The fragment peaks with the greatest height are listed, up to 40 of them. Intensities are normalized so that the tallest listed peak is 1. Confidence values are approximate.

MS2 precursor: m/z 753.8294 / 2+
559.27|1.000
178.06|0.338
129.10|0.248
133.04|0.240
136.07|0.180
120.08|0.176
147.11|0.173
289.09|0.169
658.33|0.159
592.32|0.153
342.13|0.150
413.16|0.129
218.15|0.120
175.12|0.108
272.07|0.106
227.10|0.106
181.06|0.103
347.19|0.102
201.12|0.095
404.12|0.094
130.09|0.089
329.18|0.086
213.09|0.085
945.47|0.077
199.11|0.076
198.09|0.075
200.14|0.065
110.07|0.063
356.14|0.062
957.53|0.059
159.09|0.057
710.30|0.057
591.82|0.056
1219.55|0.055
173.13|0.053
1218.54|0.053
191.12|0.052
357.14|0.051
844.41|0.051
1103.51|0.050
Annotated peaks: {"147.11": "y1", "218.15": "y2", "347.19": "y3", "559.27": "y5", "658.33": "y6", "844.41": "y7", "945.47": "y8", "289.09": "b2", "404.12": "b3", "129.10": "y1-H2O", "130.09": "y1-NH3", "200.14": "y2-H2O", "201.12": "y2-NH3", "329.18": "y3-H2O", "272.07": "b2-NH3", "133.04": "a1", "213.09": "internal PD", "342.13": "internal PDE", "413.16": "internal PDEA", "159.09": "imm W"}
Peptide candidates: {"C(cam)QDGTTWVPDEAK": 0.99}
PTMs: carbamidomethylation on C1; Molecular formula: C63H95N17O24S; Bonds covered: 9 of 12; Order taken from the database: C1-Q2, G4-T5, P9-D10

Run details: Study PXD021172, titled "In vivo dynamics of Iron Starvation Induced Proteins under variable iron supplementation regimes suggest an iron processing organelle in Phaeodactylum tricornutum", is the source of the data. The sample is from Phaeodactylum tricornutum. Experimental condition: material: cells. Peptides were produced with trypsin as the protease. The data come from Q Exactive Plus.